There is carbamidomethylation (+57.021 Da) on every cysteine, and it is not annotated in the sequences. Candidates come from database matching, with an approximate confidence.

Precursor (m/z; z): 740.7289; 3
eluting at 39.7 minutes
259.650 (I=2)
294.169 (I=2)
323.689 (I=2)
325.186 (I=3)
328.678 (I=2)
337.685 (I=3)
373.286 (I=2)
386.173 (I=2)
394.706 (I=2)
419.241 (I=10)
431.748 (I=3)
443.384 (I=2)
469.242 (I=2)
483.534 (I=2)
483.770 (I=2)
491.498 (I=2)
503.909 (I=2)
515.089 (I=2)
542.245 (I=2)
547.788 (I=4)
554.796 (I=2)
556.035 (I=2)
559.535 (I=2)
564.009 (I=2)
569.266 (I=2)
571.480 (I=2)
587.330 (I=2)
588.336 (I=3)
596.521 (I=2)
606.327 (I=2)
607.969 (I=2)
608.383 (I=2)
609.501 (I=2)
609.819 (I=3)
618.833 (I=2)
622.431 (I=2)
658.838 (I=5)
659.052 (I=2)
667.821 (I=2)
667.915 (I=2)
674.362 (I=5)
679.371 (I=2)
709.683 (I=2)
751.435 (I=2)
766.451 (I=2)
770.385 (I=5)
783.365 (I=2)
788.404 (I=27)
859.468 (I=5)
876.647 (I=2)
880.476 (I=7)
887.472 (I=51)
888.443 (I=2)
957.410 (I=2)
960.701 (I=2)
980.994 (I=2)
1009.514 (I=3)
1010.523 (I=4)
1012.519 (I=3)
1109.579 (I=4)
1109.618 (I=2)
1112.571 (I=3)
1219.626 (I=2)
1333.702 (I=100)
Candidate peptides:
#1 HAPLPASNVPQVEDYSAALLK | 99%
Mass error: +2.8 ppm
Intensity explained: 75%
Backbone bonds with an ion: 10 of 20
Species: Brucella abortus
Observed mass: 2219.165 Da
Residues the ladder does not order: H1-L4, P5-A6, D14-L19, L20-K21
Fragment annotation:
* 294.169 = b6(2+)
* 325.186 = int VPQ
* 328.678 = b7-H2O(2+)
* 337.685 = b7(2+)
* 394.706 = b8(2+)
* 419.241 = b4
* 469.242 = int PASNV
* 547.788 = b11-H2O(2+)
* 554.796 = y10(2+)
* 587.330 = b6
* 606.327 = b12(2+)
* 609.819 = y11-H2O(2+)
* 618.833 = y11(2+)
* 658.838 = y12-NH3(2+)
* 674.362 = b7
* 770.385 = b8-H2O
* 788.404 = b8
* 880.476 = y8
* 887.472 = b9
* 980.994 = b19(2+)
* 1009.514 = y9
* 1010.523 = y9 M+1
* 1219.626 = y11-NH3
* 1333.702 = y12

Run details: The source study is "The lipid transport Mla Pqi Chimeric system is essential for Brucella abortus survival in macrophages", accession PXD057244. The sample is from Brucella abortus. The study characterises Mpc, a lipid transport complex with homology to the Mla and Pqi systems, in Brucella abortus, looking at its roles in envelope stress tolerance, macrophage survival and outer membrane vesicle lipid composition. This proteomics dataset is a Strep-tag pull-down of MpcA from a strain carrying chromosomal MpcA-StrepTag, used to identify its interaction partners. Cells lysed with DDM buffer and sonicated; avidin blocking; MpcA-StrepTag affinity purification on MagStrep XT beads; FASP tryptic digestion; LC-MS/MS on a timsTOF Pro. Sample details: material: cell lysate; extract: Strep-tag affinity pull-down of MpcA (MagStrep XT beads). Digestion protease: trypsin. Instrument = timsTOF Pro.